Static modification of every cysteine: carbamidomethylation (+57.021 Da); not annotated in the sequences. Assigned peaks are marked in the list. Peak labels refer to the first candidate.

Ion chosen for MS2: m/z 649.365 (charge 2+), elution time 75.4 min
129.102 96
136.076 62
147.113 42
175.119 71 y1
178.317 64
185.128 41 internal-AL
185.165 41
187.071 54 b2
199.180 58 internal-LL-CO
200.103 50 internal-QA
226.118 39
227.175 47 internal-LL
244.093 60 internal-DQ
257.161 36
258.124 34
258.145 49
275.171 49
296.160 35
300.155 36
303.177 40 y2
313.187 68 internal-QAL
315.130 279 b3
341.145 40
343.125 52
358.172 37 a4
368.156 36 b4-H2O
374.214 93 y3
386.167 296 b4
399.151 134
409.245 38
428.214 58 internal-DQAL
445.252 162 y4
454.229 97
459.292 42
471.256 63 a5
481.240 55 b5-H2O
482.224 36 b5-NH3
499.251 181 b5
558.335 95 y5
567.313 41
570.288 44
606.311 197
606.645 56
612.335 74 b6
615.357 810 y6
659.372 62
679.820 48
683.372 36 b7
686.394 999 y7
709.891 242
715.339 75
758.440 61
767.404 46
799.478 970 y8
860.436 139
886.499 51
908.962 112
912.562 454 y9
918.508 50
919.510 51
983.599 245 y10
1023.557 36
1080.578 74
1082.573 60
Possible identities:
- ADQALLAGLAAQR (99%)
Modifications: none; Calculated mass: 1296.7150 Da; Bonds covered: 11 of 12; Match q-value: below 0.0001; Measured neutral mass: 1296.715 Da; Residues whose order the peaks leave open: A1-D2

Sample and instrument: Recorded for this sample: organism: Homo sapiens; method: Orbitrap Fusion Lumos, trypsin digest, EThcD. Cleavage enzyme: trypsin. MS2 fragmentation method: HCD.